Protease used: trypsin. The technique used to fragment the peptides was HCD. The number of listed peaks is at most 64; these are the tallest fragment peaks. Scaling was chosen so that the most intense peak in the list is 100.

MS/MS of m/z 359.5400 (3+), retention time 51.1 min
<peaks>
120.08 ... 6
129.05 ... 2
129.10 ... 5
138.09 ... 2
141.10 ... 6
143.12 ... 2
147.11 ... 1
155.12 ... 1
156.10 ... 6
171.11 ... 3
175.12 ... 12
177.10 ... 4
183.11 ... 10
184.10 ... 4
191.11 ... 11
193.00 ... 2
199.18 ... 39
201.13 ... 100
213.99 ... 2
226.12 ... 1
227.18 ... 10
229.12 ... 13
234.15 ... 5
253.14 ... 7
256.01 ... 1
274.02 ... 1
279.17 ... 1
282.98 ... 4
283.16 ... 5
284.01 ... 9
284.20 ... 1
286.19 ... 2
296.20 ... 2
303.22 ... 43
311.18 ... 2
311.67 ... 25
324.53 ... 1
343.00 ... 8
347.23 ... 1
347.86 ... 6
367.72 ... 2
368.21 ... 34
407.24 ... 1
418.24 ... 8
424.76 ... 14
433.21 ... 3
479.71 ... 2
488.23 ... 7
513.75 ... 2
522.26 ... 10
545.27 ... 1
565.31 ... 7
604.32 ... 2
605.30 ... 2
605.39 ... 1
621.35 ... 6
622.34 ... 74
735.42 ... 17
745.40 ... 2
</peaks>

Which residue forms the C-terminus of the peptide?
Arginine (R).

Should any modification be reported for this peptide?
Yes, the peptide is modified: deamidation on N7.

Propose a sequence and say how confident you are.
DLLLGFN[Deamidated]KR
Confidence: 0.90

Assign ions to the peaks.
Imm-F = 120.08, internal LG-CO = 143.12, internal LG = 171.11, y1 = 175.12, internal LL-CO = 199.18, a2 = 201.13, internal LL = 227.18, b2 = 229.12, y4++ = 283.16, internal LLG = 284.20, y2-NH3 = 286.19, y2 = 303.22, y5++ = 311.67, y6++ = 368.21, y3 = 418.24, y7++ = 424.76, internal LGFN[Deamidated] = 433.21, y4 = 565.31, y5 = 622.34, y6 = 735.42

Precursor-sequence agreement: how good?
The m/z should be 359.5415 in theory, so the error is -4.1 ppm.

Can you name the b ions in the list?
b2.